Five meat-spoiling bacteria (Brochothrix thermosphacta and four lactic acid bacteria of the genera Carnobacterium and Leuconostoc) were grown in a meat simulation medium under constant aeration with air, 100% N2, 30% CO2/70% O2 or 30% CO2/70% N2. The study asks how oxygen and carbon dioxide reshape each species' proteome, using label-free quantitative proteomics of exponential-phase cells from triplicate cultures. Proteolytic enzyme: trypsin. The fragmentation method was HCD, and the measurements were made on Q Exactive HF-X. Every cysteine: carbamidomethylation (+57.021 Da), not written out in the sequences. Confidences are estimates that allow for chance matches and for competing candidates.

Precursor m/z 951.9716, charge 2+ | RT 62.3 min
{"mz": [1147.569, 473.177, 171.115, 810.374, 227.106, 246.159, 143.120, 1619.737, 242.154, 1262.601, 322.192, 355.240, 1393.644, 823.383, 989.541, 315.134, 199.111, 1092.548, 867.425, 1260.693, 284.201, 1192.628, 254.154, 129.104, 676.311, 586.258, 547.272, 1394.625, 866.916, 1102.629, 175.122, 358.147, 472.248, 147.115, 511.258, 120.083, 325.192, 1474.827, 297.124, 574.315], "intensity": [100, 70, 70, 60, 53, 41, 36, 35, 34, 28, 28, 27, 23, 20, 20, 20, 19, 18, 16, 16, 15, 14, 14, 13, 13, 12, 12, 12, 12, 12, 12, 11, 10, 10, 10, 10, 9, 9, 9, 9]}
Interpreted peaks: immonium F at 120.083, a2+ at 143.120, b2+ at 171.115, y1+ at 175.122, int(PE-CO) at 199.111, int(PE) at 227.106, y2+ at 246.159, b3+ at 284.201, int(PNL) at 325.192, int(PEM) at 358.147, int(PEMD) at 473.177, y4+ at 547.272, y5+ at 676.311, y13++ at 810.374, y6+ at 823.383, y14++ at 866.916, y14++ 13C at 867.425, y9+ at 1147.569, y10+ at 1262.601, y11+ at 1393.644, y13+ at 1619.737
Candidate: AVLPEMDPNLFEWDAR, 99%
Modified residues: none | Molecular formula: C86H127N21O26S | Calculated monoisotopic mass: 1901.8982 Da | Precursor error: +16.0 ppm | Share of listed intensity explained: 69% | Bonds covered: 10 of 15 | Protein: Thymidylate synthase (BTBSAS_50075, A0A1D2LPA5) | Location: 104-119 | Order not shown by the fragments: A1-V2, P4-E5, P8-L10, W13-D14